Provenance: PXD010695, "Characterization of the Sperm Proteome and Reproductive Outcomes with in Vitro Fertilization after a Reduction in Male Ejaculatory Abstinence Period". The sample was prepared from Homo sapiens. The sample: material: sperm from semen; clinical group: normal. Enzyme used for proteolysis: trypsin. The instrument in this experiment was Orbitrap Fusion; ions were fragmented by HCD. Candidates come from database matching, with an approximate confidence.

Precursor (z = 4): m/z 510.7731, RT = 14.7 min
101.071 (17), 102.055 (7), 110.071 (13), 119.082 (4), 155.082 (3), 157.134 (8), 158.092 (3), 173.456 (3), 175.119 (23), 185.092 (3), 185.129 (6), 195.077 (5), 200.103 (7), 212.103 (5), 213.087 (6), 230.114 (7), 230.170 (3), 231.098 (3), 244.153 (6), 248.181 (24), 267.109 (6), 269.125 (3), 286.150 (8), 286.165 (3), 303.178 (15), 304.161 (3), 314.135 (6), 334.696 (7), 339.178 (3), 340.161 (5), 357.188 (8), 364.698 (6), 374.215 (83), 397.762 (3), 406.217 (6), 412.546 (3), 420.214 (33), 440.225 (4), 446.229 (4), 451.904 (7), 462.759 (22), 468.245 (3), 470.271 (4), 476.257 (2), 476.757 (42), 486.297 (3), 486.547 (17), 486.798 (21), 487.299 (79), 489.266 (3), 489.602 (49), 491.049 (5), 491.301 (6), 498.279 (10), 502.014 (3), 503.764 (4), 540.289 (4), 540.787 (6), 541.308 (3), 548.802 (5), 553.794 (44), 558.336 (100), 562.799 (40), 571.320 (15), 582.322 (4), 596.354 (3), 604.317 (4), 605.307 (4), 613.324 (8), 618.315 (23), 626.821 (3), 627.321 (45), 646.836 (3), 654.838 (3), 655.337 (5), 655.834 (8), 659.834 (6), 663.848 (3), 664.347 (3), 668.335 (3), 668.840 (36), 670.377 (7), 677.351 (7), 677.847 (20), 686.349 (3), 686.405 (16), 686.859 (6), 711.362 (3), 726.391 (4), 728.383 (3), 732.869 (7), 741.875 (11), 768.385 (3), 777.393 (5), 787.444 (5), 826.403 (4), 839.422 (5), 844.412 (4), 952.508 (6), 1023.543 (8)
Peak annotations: 558.34 y5 | 374.22 y3 | 487.30 y4 | 627.32 b9++ | 553.79 b8-H2O++ | 476.76 b6++ | 562.80 b8++ | 668.84 b10-H2O++ | 420.21 b5++ | 175.12 y1 | 618.32 b9-H2O++ | 677.85 b10++ | 101.07 Imm-Q | 303.18 y2 | 110.07 Imm-H | 741.88 b11++ | 286.15 y2-NH3 | 157.13 int LA-CO | 357.19 y3-NH3 | 1023.54 b7 | 732.87 b11-H2O++ | 102.06 Imm-E | 200.10 int QA | 230.11 int TQ | 213.09 int TE-H2O | 185.13 int LA | 244.15 y4++ | 952.51 b6 | 787.44 y7 | 777.39 b12++ | 212.10 int TQ-H2O | 839.42 b5 | 503.76 b7-NH3++ | 470.27 y4-NH3 | 541.31 y5-NH3 | 711.36 b4 | 468.25 b6-NH3++ | 231.10 int TE | 158.09 y1-NH3 | 230.17 tag ion | 768.39 b12-H2O++
Plausible peptides:
- [TMT6plex]-HESQQLATETQALAQR | very high
Modified residues: a TMT 6/10/11-plex tag on the N-terminus
Chemical formula: C82[13C]4H143N26[15N]O30
Precursor error: +1.7 ppm
Share of listed intensity explained: 66%
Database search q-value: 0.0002
From protein: Tektin-4 (TEKT4, Q8WW24)
Residues: 67-82
Precursor neutral mass: 2039.063 Da
Order not shown by the fragments: H1-Q4